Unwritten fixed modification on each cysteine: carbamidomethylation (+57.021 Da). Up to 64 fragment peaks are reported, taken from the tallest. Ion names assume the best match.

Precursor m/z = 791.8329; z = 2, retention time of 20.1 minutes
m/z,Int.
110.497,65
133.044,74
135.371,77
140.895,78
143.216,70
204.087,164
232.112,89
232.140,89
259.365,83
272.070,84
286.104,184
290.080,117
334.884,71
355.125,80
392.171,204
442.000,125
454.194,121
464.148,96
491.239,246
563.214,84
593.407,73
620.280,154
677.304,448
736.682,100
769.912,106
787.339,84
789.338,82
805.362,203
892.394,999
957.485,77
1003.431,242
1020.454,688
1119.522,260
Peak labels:
  232.140 y(2) +GR
  392.171 y(3) +C
  491.239 y(4) +V
  620.280 y(5) +E
  677.304 y(6) +G
  805.362 y(7) +Q
  892.394 y(8) +S
  1020.454 y(9) +Q
  1119.522 y(10) +V
  464.148 b(4)
  563.214 b(5) +V
  1003.431 y(9)-NH3
  286.104 b(3)-H2O
  272.070 internal EC-H2O
  290.080 internal EC
  133.044 imm. C(cam)
Putative peptide: SSECVQSQGEVCGR (0.99)
Elemental formula: C59H99N21O26S2 | Monoisotopic mass: 1581.6512 Da | Share of listed intensity explained: 73% | Cleavages seen: 9 of 13 | Measured neutral mass: 1581.651 Da | Peptide ends: one end was not made by the enzyme

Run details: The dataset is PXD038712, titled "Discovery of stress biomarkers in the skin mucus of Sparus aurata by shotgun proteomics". Species of origin: Sparus aurata. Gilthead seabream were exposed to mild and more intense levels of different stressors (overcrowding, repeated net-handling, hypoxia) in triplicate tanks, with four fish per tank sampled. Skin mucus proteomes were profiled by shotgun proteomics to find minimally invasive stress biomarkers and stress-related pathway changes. Recorded for this sample: material: skin mucus; treatment: hypoxia. Digestion protease: trypsin. MS instrument: Q Exactive.